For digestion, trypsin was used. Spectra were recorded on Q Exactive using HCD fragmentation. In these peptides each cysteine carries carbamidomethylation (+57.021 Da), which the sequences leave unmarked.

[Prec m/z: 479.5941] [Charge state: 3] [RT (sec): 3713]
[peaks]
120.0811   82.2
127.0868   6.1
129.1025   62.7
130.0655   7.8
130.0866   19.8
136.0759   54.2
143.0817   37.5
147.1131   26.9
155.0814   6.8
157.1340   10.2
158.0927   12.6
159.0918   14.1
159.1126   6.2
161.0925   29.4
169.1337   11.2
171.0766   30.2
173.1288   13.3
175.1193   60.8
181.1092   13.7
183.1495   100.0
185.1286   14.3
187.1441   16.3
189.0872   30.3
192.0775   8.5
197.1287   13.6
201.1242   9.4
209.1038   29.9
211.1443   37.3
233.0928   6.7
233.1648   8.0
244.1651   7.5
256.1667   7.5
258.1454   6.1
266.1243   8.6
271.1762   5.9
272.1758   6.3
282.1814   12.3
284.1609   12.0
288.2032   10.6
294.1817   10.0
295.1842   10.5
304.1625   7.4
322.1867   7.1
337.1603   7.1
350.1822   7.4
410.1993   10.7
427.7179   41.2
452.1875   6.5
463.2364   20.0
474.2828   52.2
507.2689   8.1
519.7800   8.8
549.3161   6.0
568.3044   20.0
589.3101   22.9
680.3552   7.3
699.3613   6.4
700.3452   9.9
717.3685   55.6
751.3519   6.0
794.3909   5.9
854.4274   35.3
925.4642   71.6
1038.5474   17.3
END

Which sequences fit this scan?
STLPIAHQDWLR
Match probability: 99%

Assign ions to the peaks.
175.1193 y1, 288.2032 y2, 474.2828 y3, 589.3101 y4, 717.3685 y5, 854.4274 y6, 427.7179 y6^2, 925.4642 y7, 463.2364 y7^2, 1038.5474 y8, 519.7800 y8^2, 568.3044 y9^2, 189.0872 b2, 158.0927 y1-NH3, 271.1762 y2-NH3, 699.3613 y5-H2O, 700.3452 y5-NH3, 350.1822 y5-H2O^2, 171.0766 b2-H2O, 284.1609 b3-H2O, 161.0925 a2, 157.1340 int IA-CO, 181.1092 int AH-CO, 183.1495 int LP-CO, 185.1286 int IA, 209.1038 int AH, 211.1443 int LP, 266.1243 int HQ, 282.1814 int PIA, 322.1867 int IAH, 337.1603 int AHQ, 452.1875 int AHQD, 159.0918 imm W